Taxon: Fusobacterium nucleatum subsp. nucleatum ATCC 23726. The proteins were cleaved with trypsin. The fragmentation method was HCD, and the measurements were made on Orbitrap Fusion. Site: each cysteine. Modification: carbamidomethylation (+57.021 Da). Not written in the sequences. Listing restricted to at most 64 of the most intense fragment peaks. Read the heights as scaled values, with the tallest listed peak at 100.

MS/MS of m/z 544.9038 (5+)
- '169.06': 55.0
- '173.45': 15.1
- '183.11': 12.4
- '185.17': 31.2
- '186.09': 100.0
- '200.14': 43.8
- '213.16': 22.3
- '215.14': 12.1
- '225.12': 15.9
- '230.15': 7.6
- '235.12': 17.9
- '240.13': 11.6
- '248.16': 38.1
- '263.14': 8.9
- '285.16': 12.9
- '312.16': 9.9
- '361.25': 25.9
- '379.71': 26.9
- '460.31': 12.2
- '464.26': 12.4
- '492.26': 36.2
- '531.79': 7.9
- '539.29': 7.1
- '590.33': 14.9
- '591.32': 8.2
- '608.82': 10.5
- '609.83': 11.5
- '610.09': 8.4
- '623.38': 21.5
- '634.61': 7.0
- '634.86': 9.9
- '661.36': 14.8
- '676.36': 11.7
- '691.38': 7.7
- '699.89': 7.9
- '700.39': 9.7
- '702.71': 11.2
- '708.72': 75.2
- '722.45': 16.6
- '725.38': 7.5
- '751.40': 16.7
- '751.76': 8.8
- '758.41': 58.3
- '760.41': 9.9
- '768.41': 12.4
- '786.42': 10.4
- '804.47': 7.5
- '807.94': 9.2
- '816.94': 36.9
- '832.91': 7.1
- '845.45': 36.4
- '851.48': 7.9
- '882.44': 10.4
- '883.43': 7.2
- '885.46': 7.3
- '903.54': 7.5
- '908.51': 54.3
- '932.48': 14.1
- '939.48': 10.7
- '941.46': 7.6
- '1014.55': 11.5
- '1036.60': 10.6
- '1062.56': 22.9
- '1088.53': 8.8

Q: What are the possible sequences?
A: GQVLAKPGSIHPHTNFKGEVYVLTK (very strong)

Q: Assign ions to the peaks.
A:
  169.06 b2-NH3
  185.17 internal VL-CO
  186.09 b2
  200.14 internal AK
  213.16 internal VL
  215.14 internal LT
  230.15 y2-H2O
  248.16 y2
  263.14 internal VY
  285.16 b3
  361.25 y3
  460.31 y4
  492.26 internal PGSIH
  623.38 y5
  676.36 y18+++
  691.38 y12-NH3++
  699.89 y12++
  700.39 y12++ iso1
  708.72 y19+++
  722.45 y6
  725.38 internal PHTNFK
  751.40 y20+++
  760.41 b15-H2O++
  768.41 y13++
  807.94 y14-H2O++
  816.94 y14++
  851.48 y7
  885.46 y15++
  908.51 y8
  1036.60 y9
  1062.56 y19++

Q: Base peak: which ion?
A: m/z 186.09 is b2: the first 2 residues (GQ), charge 1+.

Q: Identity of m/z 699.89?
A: The peak at m/z 699.89 is assigned to y12++, which represents the last 12 residues (TNFKGEVYVLTK), charge 2+.

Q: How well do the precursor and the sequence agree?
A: The calculated m/z comes out at 544.9035, for an error of +0.6 ppm.

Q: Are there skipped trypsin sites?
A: 1 (after K17).